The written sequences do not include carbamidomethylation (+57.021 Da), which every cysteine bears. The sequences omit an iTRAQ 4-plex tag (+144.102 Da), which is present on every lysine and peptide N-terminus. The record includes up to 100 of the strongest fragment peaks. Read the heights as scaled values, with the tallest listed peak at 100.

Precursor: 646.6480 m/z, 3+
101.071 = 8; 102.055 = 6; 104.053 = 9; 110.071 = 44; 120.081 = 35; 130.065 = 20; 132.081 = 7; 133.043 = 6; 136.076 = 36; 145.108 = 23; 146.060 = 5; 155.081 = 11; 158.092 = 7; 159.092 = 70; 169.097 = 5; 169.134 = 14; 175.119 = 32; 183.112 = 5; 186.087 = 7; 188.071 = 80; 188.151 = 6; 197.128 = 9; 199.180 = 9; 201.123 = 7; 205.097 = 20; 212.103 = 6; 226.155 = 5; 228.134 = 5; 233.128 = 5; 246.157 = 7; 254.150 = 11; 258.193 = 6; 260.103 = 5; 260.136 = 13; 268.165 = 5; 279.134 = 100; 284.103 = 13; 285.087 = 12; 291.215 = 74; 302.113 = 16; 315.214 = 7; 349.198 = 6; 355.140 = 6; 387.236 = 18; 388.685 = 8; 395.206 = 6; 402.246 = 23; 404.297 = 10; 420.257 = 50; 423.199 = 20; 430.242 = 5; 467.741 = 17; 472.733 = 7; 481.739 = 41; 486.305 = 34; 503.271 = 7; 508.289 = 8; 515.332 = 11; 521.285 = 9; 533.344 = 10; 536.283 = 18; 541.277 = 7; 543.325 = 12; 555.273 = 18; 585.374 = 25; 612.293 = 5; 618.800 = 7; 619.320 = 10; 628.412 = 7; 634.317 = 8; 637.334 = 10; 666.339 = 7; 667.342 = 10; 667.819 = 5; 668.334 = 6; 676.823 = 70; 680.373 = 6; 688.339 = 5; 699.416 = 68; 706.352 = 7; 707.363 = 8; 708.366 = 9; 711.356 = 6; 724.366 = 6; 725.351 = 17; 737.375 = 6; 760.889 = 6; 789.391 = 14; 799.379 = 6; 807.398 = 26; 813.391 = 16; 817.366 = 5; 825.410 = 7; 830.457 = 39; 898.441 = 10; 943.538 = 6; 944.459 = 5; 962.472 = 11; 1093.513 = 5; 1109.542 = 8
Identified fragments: 205.097 y1 +W, 260.136 b1 +D, 423.199 b2 +Y, 536.283 b3 +I, 637.334 b4 +T, 724.366 b5 +S, 825.410 b6 +T, 962.472 b7 +H, 481.739 b7²⁺, 1109.542 b8 +F, 555.273 b8²⁺, 676.823 b10²⁺ +WG, 725.351 b11²⁺ +P, 302.113 y2-NH3, 619.320 b4-H2O, 706.352 b5-H2O, 807.398 b6-H2O, 944.459 b7-H2O, 472.733 b7-H2O²⁺, 667.819 b10-H2O²⁺, 395.206 a2, 508.289 a3, 254.150 internal-GPV, 268.165 internal-PVA, 110.071 imm. H, 120.081 imm. F, 136.076 imm. Y, 159.092 imm. W, 145.108 intact tag
Match: DYITSTHFWGPVANW
Probability correct: 0.99
PTMs: only the fixed ones
Elemental formula: C90[13C]3H124N21[15N]O24
Calculated monoisotopic mass: 1936.9230 Da
Explained intensity: 36%
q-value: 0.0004
Taxon: Mus musculus
Measured neutral mass: 1936.922 Da
Termini: one end was not made by the enzyme

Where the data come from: The sample is from Mus musculus. Sample details: material: sperm; itraq mix: Cmtm4 knockout and wild type. Protease for the digest: trypsin. Instrument: Q Exactive.